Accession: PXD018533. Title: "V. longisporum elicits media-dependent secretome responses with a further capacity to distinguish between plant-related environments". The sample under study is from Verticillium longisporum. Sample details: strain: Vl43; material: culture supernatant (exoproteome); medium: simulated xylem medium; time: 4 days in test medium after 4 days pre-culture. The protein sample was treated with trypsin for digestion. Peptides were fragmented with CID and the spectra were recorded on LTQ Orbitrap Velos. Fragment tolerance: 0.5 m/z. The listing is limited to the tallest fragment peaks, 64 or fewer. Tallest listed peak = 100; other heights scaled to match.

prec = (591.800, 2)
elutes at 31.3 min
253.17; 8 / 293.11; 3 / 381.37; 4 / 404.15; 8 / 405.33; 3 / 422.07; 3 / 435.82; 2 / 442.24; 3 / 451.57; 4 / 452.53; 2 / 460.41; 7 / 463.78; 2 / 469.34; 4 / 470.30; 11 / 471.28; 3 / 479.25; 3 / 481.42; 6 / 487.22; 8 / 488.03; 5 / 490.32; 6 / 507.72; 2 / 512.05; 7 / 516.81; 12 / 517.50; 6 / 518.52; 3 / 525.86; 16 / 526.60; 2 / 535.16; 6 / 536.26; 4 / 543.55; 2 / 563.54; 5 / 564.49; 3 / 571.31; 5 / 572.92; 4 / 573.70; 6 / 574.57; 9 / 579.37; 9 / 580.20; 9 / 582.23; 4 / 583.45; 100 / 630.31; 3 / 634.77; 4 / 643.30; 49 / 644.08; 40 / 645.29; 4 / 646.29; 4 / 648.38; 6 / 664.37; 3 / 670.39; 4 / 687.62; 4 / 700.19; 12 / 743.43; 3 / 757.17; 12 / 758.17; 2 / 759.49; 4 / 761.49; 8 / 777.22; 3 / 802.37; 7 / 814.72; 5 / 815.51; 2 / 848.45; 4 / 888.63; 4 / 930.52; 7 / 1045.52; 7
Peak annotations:
  802.37 y8
  930.52 y9
  1045.52 y10
  253.17 b2
  761.49 b7
  848.45 b8
  525.86 b10++
  404.15 y4-H2O
  743.43 b7-H2O
  516.81 b10-H2O++
Suggested sequence: HDKPGLLSMAN 0.99
Chemical formula: C50H83N15O16S
Calculated monoisotopic mass: 1181.5863 Da
Precursor neutral mass: 1181.585 Da
Order taken from the database: P4-L7, M9-A10